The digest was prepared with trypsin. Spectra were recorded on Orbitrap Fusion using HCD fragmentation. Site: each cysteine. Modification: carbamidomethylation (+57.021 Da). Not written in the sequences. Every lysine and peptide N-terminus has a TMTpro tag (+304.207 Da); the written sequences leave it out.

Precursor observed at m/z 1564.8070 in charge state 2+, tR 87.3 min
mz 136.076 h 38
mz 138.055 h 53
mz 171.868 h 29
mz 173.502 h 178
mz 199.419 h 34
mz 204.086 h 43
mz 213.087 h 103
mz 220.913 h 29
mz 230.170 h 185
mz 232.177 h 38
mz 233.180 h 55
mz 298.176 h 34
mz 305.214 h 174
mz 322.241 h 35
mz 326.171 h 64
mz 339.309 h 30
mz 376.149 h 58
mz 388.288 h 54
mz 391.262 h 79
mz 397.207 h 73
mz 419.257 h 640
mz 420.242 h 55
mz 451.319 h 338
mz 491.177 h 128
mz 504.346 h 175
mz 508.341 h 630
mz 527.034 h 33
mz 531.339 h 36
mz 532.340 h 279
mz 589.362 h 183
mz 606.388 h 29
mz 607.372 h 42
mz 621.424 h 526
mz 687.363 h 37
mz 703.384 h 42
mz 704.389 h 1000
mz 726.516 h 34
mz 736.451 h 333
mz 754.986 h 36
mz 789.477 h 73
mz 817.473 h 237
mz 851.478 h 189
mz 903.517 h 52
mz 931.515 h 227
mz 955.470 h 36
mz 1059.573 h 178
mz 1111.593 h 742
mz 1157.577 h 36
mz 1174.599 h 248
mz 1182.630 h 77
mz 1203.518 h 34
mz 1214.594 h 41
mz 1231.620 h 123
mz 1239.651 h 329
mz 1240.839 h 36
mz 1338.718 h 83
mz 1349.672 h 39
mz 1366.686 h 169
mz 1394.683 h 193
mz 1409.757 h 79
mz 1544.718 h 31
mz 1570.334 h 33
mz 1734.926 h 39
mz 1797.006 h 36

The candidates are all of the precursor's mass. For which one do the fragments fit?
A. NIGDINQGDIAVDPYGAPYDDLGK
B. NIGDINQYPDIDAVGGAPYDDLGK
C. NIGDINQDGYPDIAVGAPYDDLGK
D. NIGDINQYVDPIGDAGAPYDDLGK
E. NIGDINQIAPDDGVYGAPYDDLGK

Selected: C, NIGDINQDGYPDIAVGAPYDDLGK.

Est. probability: 0.99
Ions assigned: 704.389 (b4); 1111.593 (y7); 419.257 (b1); 508.341 (y2); 621.424 (y3); 451.319 (y1); 736.451 (y4); 1239.651 (y9); 532.340 (b2); 1174.599 (b8); 817.473 (b5); 931.515 (b6); 1394.683 (b10); 851.478 (y5); 589.362 (b3); 1059.573 (b7); 504.346 (a2); 305.214 (intact tag); 1366.686 (a10); 491.177 (int PYDD); 1231.620 (b9); 213.087 (int PD); 1338.718 (y10); 1409.757 (y11); 391.262 (a1); 1182.630 (y8); 397.207 (int PDIA); 789.477 (a5); 326.171 (int PDI); 376.149 (int YPD); 903.517 (a6); 1214.594 (b9-17); 1734.926 (y14); 136.076 (imm. Y); 687.363 (b4-17); 1157.577 (b8-17)